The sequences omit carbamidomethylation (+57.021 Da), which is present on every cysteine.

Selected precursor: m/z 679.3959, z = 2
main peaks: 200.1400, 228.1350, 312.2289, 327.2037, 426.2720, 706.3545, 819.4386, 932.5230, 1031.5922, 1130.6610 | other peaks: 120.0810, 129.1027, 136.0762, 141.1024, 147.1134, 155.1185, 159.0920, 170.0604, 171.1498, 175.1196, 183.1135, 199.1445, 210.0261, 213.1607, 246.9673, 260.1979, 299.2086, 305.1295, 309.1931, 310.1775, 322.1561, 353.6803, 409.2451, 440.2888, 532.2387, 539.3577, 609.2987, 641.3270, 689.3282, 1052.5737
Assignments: 175.1196 [y1], 609.2987 [y5], 706.3545 [y6], 353.6803 [y6^2], 819.4386 [y7], 932.5230 [y8], 1031.5922 [y9], 1130.6610 [y10], 228.1350 [b2], 327.2037 [b3], 426.2720 [b4], 539.3577 [b5], 689.3282 [y6-17], 309.1931 [b3-18], 310.1775 [b3-17], 409.2451 [b4-17], 200.1400 [a2], 299.2086 [a3], 171.1498 [internal VV-28], 199.1445 [internal VV], 213.1607 [internal IV], 312.2289 [internal IVV], 532.2387 [internal PSFAE], 120.0810 [immonium F]
Suggested sequence: NIVVIIPSFAER
Probability: 0.99
Runners-up: none
Mods: none | Molecular formula: C63H104N16O17 | Calculated monoisotopic mass: 1356.7765 Da | Stretches of unproven order: N1-I2, S8-E11

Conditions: The digesting enzyme was trypsin. The instrument was Q Exactive.